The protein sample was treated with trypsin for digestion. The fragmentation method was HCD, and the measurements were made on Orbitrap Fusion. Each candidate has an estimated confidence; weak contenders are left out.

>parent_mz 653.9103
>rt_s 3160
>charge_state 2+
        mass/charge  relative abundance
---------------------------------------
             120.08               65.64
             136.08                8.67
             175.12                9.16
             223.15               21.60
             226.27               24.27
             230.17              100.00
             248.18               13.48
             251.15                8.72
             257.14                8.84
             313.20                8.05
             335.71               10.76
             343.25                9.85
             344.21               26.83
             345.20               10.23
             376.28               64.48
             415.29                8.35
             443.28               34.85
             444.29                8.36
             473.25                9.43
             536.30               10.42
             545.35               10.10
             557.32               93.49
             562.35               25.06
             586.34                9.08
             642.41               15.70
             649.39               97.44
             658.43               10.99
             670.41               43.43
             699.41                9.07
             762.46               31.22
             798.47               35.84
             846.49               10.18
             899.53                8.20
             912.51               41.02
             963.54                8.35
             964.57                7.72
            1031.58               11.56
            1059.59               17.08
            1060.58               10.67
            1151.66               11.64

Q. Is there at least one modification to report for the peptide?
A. Modified: yes (a TMT 6/10/11-plex tag on the N-terminus, carbamidomethylation on C6 and a TMT 6/10/11-plex tag on K7).

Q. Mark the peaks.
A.
ion	m/z
y1	376.28
y2	536.30
y3	649.39
y4	762.46
y6	964.57
b1	343.25
b2	444.29
b3	545.35
b4	658.43
y5-NH3	846.49
whole tag	230.17

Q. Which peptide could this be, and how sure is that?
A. (tmt)-LTTLLC(cam)K(tmt) (very likely, 95%)